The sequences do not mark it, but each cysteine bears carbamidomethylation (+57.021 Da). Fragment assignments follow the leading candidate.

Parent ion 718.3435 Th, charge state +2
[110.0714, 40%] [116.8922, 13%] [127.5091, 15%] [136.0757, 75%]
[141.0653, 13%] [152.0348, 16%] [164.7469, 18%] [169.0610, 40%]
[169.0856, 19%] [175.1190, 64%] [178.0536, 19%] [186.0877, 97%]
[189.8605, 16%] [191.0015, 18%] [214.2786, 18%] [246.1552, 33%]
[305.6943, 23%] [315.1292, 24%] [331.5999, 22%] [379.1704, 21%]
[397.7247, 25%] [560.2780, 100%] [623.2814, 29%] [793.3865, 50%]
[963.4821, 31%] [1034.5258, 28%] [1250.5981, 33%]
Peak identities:
* 175.12 = y1
* 623.28 = y5
* 793.39 = y7
* 963.48 = y9
* 1034.53 = y10
* 1250.60 = y12
* 186.09 = b2
* 315.13 = b3
* 169.06 = b2-NH3
Top candidate: GQESAGIAVFEGDR (prob. 99%)
Elemental formula: C60H94N18O23
Monoisotopic mass: 1434.6739 Da
Cleavages seen: 7 of 13
Source protein: Amidophosphoribosyltransferase (purF, Q55038)
Organism: Synechococcus elongatus

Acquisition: Species sampled: Synechococcus elongatus PCC 7942 = FACHB-805. Experimental condition: strain: PCC 7942; material: cells; genotype: sucrose export strain (CscB-SPS); extract: streptavidin-enriched biotinylated proteins; comparison: ManS-APEX2 bait versus parent strain without fusion. The protein sample was treated with trypsin for digestion. Run on Q Exactive. Note that fragments of known charge are reported as if singly charged.